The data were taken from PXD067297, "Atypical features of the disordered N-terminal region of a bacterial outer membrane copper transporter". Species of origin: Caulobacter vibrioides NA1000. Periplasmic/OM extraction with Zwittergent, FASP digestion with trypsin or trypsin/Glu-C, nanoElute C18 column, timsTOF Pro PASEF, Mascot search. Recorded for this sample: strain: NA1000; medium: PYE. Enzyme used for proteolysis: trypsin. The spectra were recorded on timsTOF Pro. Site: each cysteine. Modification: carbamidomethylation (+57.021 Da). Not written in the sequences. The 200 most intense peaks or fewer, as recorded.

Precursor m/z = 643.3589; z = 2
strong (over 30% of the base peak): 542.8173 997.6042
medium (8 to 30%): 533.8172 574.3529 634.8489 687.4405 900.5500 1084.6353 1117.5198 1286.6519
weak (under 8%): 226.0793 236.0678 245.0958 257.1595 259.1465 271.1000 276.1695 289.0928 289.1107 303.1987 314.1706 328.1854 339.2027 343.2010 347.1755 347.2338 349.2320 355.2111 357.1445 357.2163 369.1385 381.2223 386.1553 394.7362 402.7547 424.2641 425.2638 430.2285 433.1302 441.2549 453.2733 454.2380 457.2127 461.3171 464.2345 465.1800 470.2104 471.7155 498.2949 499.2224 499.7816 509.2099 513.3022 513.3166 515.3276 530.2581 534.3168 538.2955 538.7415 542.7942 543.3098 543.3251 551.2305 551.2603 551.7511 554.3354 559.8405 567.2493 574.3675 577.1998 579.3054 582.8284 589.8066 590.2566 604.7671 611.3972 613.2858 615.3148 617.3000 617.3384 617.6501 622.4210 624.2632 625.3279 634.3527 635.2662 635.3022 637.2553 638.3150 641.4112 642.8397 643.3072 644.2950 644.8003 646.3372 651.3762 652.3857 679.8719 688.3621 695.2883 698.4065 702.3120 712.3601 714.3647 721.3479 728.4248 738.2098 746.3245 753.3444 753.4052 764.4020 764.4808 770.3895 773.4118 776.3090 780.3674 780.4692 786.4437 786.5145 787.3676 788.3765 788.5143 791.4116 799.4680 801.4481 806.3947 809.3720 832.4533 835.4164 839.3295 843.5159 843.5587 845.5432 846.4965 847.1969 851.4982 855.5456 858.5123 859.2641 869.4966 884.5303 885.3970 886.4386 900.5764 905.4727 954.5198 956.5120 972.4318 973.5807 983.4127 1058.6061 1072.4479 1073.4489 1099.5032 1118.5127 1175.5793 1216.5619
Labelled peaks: y3 +ISK = 347.2338, y5 +NL = 574.3529, y6 +I = 687.4405, y7 +V = 786.5145, y8 +G = 843.5159, y9 +G = 900.5500, y10 +P = 997.6042, y11 +S = 1084.6353, y11^2 = 542.8173, b3 +SNS = 289.1107, b8 = 712.3601, y11-18^2 = 533.8172, b3-18 = 271.1000, b4-17 = 369.1385, b9-17 = 809.3720, parent-18^2 = 634.3527, parent-17^2 = 634.8489, internal PGGVIN = 538.2955, y11-18^2 iso1 = 534.3168
Suggested sequence: SNSPGGVINLISK 50%; SNSPGGVINLLSK 50%
Mass alone cannot separate the I and L versions.
Neutral mass: 1284.703 Da